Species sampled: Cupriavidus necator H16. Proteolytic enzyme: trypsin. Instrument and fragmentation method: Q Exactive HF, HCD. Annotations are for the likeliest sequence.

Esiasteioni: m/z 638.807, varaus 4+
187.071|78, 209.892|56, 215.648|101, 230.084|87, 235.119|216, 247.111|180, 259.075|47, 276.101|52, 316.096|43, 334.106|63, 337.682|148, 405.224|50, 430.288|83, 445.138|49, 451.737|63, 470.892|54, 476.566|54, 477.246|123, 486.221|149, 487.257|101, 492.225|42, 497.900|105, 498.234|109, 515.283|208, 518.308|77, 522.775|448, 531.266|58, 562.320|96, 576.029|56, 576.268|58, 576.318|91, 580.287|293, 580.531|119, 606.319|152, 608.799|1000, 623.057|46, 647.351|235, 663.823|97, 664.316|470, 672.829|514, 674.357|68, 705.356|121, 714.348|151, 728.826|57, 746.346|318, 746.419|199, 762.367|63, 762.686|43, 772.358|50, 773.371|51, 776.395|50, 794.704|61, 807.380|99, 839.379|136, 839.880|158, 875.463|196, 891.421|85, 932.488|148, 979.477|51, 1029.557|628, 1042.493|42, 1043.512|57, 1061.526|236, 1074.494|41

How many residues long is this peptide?
Peptide length = 23 residues.

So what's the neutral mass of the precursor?
Multiplying (m/z − 1.00728) by 4 gives a neutral mass of 2551.199 Da.

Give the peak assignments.
187.071 -> int EG, 215.648 -> y(3) 2+, 235.119 -> int PH, 276.101 -> int M(+15.99)Q, 316.096 -> int GEM(+15.99)-H2O, 334.106 -> int GEM(+15.99), 337.682 -> y(5) 2+, 405.224 -> b(4), 430.288 -> y(3), 451.737 -> y(7) 2+, 477.246 -> int PHLE, 487.257 -> y(8) 2+, 497.900 -> y(13) 3+, 498.234 -> y(13) 3+ M+1, 518.308 -> b(5), 522.775 -> y(9) 2+, 531.266 -> b(10) 2+, 576.318 -> int PHLEV, 580.287 -> y(10) 2+, 608.799 -> y(11) 2+, 647.351 -> b(6), 663.823 -> y(12)-H2O 2+, 664.316 -> y(12)-NH3 2+, 672.829 -> y(12) 2+, 674.357 -> y(5), 705.356 -> int PHLEVE, 714.348 -> y(13)-CH4SO 2+, 746.346 -> y(13) 2+, 746.419 -> b(7), 772.358 -> y(6)-NH3, 794.704 -> y(21) 3+, 807.380 -> y(15)-CH4SO 2+, 839.379 -> y(15) 2+, 839.880 -> y(15) 2+ M+1, 875.463 -> b(8), 932.488 -> b(9), 1042.493 -> y(19)-CH4SO 2+, 1043.512 -> b(10)-H2O, 1061.526 -> b(10), 1074.494 -> y(19) 2+

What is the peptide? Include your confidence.
VAPHLEVEGEM(+15.99)QGDAALDEDVRR (confidence 0.99)

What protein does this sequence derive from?
Malic enzyme (NADP) (maeB, Q0KCX7), residues 673 to 695.

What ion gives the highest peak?
m/z 608.799 corresponds to y(11) 2+, i.e. the last 11 residues (GDAALDEDVRR), charge 2+.

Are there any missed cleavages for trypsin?
1: after R22.